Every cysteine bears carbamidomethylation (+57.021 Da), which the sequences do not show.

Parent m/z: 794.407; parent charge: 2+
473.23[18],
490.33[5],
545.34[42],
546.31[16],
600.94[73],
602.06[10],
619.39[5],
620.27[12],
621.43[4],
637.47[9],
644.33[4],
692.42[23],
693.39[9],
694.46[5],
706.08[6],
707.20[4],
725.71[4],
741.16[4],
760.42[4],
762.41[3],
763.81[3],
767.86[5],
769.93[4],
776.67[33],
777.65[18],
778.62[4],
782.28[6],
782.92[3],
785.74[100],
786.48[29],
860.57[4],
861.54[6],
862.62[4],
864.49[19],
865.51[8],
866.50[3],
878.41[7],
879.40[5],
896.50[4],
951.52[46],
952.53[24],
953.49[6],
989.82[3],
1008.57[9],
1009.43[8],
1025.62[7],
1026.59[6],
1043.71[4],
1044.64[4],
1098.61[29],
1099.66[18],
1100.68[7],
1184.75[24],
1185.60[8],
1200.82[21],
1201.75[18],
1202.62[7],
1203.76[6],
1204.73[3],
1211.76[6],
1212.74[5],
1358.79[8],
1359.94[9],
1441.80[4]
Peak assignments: [(545.34, "y5"), (692.42, "y6"), (864.49, "y8"), (951.52, "y9"), (1098.61, "y10"), (1211.76, "y11"), (1358.79, "y12"), (490.33, "b4"), (637.47, "b5"), (896.50, "b8"), (1043.71, "b9"), (473.23, "b4-17"), (619.39, "b5-18"), (620.27, "b5-17"), (878.41, "b8-18"), (1025.62, "b9-18"), (785.74, "precursor-18^2"), (546.31, "y5 isotope"), (621.43, "b5-17 isotope"), (693.39, "y6 isotope"), (865.51, "y8 isotope"), (952.53, "y9 isotope"), (1099.66, "y10 isotope"), (1212.74, "y11 isotope")]
Likeliest peptide: QTFLFSATFPSDVK (confident, 99%)
Mods: none | Chemical formula: C75H110N16O22 | Protein: ATP-dependent RNA helicase (CHLRE_16g661900v5, A0A2K3CTK9) | Taxon: Chlamydomonas reinhardtii | Residues whose order the peaks leave open: Q1-T2, A7-T8, P10-K14

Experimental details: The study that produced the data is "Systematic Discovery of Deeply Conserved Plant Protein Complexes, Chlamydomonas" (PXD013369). organism=Chlamydomonas reinhardtii. Recorded for this sample: run type: fraction series; strain: UTEX 2337 (cell wall-less); material: whole cells; extract: nuclear extract (CelLytic PN kit); method: size exclusion fractionation (BioSep-SEC-s4000), Orbitrap Fusion; fraction: 27. Enzymatic digestion was performed using trypsin. The fragment scans are low resolution (about ±0.5 m/z).